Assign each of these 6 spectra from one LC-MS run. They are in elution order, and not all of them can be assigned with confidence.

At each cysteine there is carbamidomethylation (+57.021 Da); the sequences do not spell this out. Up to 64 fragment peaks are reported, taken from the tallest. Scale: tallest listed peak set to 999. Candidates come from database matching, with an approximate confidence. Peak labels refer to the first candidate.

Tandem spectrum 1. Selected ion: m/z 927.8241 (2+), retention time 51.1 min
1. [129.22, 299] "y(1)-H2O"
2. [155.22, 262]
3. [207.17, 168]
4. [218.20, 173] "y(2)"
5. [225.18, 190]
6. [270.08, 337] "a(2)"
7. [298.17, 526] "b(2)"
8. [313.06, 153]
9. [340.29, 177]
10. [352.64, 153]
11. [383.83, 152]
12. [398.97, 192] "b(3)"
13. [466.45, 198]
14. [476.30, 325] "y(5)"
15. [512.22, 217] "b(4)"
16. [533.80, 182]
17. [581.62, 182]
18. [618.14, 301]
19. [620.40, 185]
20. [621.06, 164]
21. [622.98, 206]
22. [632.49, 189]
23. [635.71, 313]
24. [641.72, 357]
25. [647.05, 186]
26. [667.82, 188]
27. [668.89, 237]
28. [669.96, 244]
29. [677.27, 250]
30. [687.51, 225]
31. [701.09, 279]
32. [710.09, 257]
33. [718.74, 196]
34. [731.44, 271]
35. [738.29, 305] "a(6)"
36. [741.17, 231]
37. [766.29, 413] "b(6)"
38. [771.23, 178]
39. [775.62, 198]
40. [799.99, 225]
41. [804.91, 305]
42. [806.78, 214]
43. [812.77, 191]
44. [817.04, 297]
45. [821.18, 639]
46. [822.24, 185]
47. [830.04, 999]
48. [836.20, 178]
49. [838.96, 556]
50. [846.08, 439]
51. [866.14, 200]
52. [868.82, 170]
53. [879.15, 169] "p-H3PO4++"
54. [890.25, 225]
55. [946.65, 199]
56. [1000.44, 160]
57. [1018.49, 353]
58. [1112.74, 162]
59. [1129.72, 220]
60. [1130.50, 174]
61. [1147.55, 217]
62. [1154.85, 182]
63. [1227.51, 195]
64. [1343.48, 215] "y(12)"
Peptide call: HCTIS(+79.97)SDTDS(+79.97)DSGNAK, probability 0.30 / HCTISS(+79.97)DTDS(+79.97)DSGNAK, probability 0.20 / HCTIS(+79.97)S(+79.97)DTDSDSGNAK, probability 0.15 / HCTISS(+79.97)DT(+79.97)DSDSGNAK, probability 0.10
These differ only in where the modification sits.

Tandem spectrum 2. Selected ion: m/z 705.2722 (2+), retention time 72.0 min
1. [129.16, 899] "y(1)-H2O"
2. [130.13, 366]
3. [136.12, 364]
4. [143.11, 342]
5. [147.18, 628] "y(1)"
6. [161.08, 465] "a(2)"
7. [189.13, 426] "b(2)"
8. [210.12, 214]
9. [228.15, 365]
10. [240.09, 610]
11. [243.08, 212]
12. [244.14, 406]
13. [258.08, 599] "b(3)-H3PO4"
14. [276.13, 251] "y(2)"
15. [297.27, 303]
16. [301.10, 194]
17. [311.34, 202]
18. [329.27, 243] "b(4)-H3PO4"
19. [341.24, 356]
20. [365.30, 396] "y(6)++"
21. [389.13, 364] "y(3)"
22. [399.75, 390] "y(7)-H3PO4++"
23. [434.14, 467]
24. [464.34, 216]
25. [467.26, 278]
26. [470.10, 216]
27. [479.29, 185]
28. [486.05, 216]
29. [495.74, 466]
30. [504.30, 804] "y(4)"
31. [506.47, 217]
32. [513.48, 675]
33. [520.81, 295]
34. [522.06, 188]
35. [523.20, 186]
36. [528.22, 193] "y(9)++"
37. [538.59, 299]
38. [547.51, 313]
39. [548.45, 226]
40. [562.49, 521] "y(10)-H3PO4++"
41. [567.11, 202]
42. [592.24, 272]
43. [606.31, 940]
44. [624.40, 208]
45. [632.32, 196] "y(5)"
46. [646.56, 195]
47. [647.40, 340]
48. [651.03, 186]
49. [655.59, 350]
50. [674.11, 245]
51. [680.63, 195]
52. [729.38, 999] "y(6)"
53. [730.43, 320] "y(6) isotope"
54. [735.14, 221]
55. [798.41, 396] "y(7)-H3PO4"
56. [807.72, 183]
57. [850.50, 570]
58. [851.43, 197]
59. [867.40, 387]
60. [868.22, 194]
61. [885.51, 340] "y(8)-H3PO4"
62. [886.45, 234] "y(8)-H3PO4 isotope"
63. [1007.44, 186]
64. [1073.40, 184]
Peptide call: TSS(+79.97)ASS(+79.97)PQDLEK, probability 0.35 / TSSAS(+79.97)S(+79.97)PQDLEK, probability 0.20 / TSS(+79.97)AS(+79.97)SPQDLEK, probability 0.15 / TS(+79.97)S(+79.97)ASSPQDLEK, probability 0.10
These differ only in where the modification sits.

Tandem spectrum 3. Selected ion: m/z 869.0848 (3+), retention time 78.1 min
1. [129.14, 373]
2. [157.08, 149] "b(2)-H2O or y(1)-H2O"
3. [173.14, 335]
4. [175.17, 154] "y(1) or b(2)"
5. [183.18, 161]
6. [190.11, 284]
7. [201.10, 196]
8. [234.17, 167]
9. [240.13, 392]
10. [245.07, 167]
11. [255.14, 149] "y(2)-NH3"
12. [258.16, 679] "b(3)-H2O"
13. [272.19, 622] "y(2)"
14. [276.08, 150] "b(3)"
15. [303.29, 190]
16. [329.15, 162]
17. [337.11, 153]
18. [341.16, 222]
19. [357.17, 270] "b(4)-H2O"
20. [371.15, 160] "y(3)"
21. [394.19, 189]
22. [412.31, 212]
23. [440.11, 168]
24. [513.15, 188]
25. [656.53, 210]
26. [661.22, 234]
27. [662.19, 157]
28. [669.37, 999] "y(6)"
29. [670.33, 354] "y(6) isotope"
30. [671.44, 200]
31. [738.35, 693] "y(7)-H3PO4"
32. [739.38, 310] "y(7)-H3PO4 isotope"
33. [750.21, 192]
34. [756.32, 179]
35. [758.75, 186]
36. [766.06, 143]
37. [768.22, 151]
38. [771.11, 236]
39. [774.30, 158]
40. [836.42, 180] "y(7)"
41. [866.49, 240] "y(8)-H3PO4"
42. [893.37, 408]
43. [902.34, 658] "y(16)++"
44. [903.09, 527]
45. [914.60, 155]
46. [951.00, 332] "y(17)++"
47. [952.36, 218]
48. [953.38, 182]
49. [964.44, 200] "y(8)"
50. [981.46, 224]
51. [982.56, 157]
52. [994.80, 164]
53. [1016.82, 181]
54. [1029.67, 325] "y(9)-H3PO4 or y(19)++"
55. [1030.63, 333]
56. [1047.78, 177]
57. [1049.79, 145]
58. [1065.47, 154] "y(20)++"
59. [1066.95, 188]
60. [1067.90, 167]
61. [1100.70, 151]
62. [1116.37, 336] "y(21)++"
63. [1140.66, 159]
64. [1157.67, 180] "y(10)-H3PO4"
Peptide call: SSTVTAGTPSSSSSIQYKS(+79.97)PSNVPR, probability 0.90

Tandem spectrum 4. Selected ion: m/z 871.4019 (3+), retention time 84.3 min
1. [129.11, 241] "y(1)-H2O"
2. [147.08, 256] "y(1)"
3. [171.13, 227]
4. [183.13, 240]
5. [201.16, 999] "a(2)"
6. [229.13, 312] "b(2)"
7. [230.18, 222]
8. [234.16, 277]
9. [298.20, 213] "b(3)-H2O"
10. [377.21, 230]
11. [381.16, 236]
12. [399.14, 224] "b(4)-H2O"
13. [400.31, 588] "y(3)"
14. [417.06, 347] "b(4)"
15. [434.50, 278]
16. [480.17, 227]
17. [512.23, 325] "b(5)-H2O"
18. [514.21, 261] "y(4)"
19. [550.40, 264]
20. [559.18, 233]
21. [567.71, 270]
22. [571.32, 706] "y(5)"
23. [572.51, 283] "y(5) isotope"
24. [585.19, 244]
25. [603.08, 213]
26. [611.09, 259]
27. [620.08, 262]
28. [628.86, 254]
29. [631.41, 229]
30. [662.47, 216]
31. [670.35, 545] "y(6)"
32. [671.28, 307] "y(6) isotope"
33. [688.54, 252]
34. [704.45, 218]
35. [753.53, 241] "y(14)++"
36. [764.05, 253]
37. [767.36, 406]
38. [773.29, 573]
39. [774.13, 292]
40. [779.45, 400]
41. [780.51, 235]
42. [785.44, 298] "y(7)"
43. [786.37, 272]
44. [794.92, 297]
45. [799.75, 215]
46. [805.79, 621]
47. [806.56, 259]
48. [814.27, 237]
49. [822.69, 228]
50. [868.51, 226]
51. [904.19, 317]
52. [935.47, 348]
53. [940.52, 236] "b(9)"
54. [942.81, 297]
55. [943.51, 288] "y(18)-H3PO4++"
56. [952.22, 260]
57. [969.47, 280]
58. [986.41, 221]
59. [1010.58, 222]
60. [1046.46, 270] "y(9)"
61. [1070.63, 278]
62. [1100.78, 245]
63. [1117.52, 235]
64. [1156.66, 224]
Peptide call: DLSTLVHSSS(+79.97)PSTSSNM(+15.99)DVGNPRK, probability 0.60 / DLSTLVHS(+79.97)SSPSTSSNM(+15.99)DVGNPRK, probability 0.05 / DLSTLVHSSSPSTSS(+79.97)NM(+15.99)DVGNPRK, probability 0.05 / DLSTLVHSS(+79.97)SPSTSSNM(+15.99)DVGNPRK, probability 0.05
These differ only in where the modification sits.

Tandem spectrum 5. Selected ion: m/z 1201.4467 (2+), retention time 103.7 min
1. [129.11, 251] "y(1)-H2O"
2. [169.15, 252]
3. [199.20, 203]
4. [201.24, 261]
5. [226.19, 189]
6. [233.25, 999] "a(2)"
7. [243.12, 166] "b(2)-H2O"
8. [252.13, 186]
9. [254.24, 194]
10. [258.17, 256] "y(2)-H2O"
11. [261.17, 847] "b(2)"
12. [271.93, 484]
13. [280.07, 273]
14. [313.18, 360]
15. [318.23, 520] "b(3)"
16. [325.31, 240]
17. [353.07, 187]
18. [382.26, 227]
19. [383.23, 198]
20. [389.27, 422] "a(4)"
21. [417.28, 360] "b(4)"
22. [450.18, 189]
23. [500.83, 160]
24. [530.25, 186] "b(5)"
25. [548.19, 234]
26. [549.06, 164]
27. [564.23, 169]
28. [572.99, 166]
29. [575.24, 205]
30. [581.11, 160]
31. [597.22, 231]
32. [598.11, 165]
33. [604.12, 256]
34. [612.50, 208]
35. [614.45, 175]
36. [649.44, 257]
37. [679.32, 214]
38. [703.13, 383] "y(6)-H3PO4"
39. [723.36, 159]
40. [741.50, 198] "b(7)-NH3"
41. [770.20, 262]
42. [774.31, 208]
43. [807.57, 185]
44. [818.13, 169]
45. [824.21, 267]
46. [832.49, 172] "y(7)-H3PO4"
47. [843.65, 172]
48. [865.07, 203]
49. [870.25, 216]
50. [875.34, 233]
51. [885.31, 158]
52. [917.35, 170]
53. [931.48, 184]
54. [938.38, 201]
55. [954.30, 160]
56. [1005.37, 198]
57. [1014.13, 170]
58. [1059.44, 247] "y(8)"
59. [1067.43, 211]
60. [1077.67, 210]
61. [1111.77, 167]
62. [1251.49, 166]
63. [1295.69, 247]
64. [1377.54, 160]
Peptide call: M(+15.99)IGVLNNSSES(+79.97)DEEES(+79.97)NDEK, probability 0.30 / M(+15.99)IGVLNNSS(+79.97)ESDEEES(+79.97)NDEK, probability 0.30 / M(+15.99)IGVLNNS(+79.97)SESDEEES(+79.97)NDEK, probability 0.25
These differ only in where the modification sits.

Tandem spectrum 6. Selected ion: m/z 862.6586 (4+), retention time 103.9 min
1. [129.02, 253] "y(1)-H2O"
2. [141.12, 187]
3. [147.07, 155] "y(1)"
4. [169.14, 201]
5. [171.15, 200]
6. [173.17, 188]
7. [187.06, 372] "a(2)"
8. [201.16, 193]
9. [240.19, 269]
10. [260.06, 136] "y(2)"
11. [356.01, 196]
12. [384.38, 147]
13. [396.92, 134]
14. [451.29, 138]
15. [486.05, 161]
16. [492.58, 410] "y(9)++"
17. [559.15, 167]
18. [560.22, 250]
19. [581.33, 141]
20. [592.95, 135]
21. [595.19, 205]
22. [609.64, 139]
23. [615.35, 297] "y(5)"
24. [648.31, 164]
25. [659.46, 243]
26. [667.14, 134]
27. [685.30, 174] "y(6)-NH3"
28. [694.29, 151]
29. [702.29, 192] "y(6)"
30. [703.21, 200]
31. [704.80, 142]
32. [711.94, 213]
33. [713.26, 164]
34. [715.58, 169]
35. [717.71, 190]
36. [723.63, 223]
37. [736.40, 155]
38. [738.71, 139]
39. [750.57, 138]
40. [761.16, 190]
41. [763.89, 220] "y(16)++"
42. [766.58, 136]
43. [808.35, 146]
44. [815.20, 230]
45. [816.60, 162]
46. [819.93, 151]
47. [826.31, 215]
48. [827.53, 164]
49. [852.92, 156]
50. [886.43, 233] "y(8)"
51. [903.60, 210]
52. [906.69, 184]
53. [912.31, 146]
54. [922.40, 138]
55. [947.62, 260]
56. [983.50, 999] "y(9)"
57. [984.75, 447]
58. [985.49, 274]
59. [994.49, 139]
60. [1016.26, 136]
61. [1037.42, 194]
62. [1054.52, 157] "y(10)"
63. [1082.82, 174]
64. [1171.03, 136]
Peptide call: DVQKPSDGPS(+79.97)ATASENEQAAASTAAPALSPEEIK, probability 0.25 / DVQKPSDGPSATAS(+79.97)ENEQAAASTAAPALSPEEIK, probability 0.20 / DVQKPSDGPSAT(+79.97)ASENEQAAASTAAPALSPEEIK, probability 0.20 / DVQKPSDGPSATASENEQAAAS(+79.97)TAAPALSPEEIK, probability 0.10
These differ only in where the modification sits.

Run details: The sample under study is from Saccharomyces cerevisiae. The study examines how the TORC1 regulators Ait1, Gcn2 and SEAC/GATOR tune TORC1 signalling in budding yeast as cells shift from glutamine to proline medium and then to complete nitrogen starvation. Phosphoproteomics, with total protein measured from the enrichment flow-through, is compared across mutant strains and nitrogen conditions. Proteins were cut into peptides with trypsin. Data were collected on Orbitrap Fusion Lumos. Fragments were measured at unit resolution, so match them within 0.5 m/z.